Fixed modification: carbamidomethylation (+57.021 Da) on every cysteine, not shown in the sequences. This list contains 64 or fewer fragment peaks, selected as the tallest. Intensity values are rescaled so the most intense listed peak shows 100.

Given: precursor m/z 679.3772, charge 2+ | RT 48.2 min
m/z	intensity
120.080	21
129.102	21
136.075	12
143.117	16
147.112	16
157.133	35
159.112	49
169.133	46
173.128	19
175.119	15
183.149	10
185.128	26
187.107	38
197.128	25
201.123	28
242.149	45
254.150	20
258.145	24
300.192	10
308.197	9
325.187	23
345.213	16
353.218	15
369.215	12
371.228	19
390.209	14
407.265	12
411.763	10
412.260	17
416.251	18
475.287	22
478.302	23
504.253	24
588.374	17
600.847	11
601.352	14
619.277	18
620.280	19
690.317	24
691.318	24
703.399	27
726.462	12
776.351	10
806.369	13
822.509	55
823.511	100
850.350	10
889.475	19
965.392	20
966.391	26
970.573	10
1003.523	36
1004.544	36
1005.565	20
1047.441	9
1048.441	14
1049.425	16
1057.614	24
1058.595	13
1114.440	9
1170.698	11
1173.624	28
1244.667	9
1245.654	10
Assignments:
mz,ion
147.112,y1
475.287,y4
588.374,y5
703.399,y6
889.475,y7
1003.523,y8
1173.624,y10
1244.667,y11
185.128,b2
242.149,b3
129.102,y1-H2O
157.133,a2
Proposed peptide: IAGLNWDITNLK
Confidence in the match: confident, 99%
Modified residues: none
Molecular formula: C62H100N16O18
Mass error: -0.2 ppm
Explained intensity: 22%
Bonds covered: 9 of 11
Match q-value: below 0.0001
Protein match: Cold sensitive U2 snRNA suppressor 1 (CUS1, Q02554)
Taxon: Saccharomyces cerevisiae
Neutral mass: 1356.740 Da

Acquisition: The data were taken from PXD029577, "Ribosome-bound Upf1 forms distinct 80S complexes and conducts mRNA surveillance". The sample was sourced from Saccharomyces cerevisiae. Proteolysis was carried out with trypsin.